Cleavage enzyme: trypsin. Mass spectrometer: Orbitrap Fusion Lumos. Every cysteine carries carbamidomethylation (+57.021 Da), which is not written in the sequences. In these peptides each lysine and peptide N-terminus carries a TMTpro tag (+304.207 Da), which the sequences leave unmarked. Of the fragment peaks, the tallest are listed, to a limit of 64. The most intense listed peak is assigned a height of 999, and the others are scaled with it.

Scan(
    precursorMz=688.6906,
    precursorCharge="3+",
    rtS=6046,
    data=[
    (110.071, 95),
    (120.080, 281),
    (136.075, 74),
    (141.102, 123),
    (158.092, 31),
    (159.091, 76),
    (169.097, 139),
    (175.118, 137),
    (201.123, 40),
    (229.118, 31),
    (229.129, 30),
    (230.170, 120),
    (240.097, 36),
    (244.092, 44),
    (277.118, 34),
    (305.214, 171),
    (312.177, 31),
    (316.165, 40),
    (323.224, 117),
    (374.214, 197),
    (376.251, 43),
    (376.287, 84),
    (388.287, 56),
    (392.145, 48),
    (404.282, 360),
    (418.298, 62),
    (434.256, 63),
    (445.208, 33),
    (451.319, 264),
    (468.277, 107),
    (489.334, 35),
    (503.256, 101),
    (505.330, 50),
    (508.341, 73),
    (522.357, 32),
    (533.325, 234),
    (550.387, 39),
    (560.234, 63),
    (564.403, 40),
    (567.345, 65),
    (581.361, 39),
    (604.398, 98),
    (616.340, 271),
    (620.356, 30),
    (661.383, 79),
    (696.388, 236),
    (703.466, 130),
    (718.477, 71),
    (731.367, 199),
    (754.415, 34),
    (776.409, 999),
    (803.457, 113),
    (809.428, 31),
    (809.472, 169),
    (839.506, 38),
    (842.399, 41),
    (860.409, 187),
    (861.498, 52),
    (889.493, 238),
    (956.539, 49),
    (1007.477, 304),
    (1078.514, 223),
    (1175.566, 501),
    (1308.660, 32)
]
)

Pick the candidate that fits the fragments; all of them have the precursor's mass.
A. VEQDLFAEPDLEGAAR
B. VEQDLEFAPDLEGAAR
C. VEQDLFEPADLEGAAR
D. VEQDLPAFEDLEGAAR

Candidate D, VEQDLPAFEDLEGAAR. Looking at matched b and y ions, we get 11 for A, 11 for B, 11 for C and 14 for D.

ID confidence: confident, 99%
What each peak is:
120.080	imm. F
141.102	int PA-CO
158.092	y1-NH3
169.097	int PA
175.118	y1
201.123	int DL-CO
229.118	int DL
229.129	y2-NH3
244.092	int QD
277.118	int FE
305.214	tag ion
316.165	int PAF
374.214	y4
376.287	a1
392.145	int FED
404.282	b1
445.208	int PAFE
503.256	y5
505.330	a2
533.325	b2
560.234	int PAFED
616.340	y6
661.383	b3
731.367	y7
776.409	b4
842.399	y8-H2O
860.409	y8
861.498	a5
889.493	b5
1007.477	y9
1078.514	y10
1175.566	y11